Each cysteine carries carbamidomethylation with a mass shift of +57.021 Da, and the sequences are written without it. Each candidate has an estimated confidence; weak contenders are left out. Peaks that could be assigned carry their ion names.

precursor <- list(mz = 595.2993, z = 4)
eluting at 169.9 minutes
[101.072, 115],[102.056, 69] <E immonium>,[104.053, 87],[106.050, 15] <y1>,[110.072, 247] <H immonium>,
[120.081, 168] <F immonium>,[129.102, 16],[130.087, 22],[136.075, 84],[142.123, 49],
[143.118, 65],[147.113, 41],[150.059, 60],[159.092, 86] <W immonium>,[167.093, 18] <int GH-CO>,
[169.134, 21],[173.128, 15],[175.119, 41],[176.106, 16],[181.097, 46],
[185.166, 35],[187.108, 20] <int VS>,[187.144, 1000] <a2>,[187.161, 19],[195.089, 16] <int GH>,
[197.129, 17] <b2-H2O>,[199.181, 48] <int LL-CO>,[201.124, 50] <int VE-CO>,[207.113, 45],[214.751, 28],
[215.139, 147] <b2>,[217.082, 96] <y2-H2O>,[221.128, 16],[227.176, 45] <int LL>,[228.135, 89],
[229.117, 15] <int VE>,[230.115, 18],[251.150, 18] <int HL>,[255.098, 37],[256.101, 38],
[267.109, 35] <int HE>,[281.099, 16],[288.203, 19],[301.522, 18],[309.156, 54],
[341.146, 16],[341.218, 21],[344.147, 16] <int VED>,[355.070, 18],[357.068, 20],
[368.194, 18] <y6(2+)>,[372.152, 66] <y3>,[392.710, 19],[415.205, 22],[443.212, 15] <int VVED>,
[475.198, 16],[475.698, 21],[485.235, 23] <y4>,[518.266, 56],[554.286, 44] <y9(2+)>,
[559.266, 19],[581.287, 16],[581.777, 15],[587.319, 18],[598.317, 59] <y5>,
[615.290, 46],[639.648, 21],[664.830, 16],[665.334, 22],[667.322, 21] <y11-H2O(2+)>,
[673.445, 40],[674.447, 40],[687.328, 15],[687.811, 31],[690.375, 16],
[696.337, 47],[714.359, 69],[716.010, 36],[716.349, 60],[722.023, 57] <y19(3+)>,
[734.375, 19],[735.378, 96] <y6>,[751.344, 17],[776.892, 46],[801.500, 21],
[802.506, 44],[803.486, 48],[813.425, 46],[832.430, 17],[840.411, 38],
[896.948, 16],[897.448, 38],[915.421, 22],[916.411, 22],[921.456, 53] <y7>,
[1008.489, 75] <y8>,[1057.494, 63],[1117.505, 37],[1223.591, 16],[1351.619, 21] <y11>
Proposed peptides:
  TIFTGHTAVVEDVSWHLLHES - 99%
Modifications: none; Formula: C108H160N28O33; Calculated monoisotopic mass: 2377.1703 Da; Share of listed intensity explained: 53%; Backbone bonds with an ion: 10 of 20; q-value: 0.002; Specificity: one end was not made by the enzyme

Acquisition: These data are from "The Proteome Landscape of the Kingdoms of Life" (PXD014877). Recorded for this sample: organism: Gallus gallus; fraction: high-pH fraction 7. The digesting enzyme was trypsin. Instrument: Q Exactive; fragmentation: HCD.